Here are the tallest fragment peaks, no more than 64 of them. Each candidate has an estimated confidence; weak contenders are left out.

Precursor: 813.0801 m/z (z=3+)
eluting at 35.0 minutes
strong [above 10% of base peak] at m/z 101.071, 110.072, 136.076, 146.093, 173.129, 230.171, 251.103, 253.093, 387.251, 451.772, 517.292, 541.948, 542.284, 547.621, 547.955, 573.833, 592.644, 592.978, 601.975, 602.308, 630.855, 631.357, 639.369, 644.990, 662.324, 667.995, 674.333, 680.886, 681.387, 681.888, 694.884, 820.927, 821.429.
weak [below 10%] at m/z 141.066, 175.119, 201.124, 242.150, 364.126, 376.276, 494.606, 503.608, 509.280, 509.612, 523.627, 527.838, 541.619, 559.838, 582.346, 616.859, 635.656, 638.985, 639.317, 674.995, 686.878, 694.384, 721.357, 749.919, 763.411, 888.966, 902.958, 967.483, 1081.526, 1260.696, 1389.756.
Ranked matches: {"[TMT6plex]-GK[TMT6plex]EEMLNQHDYESASLQ": "good"}
Molecular formula: C98[13C]8H167N25[15N]2O36S | Calculated monoisotopic mass: 2436.1997 Da | Intensity explained: 44% | Bond coverage: 8 of 16 | Observed mass: 2436.218 Da | Specificity: one end was not made by the enzyme | Order taken from the database: G1-E3, Y11-Q17
Ions assigned:
b8++: 694.88
imm H: 110.07
b7++ iso1: 631.36
b7++: 630.86
b10++ iso1: 821.43
b10++: 820.93
b4++: 451.77
tag ion: 230.17
b5++: 517.29
b6++: 573.83
imm Q: 101.07
imm Y: 136.08
b3++: 387.25
b9++: 763.41
b7: 1260.70
y2-H2O: 242.15

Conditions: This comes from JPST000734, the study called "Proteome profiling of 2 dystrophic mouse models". Taxonomy: Mus musculus. Sample conditions: strain: C57BL/6 background; material: tibialis anterior muscle; health: mixed: healthy and Duchenne muscular dystrophy models; time: 16 weeks of age; multiplexed genotypes: wild type, mdx, mdx52 (3 mice each); fraction: IEF fraction 70. Cleavage enzyme: trypsin. The instrument in this experiment was Q Exactive; ions were fragmented by HCD.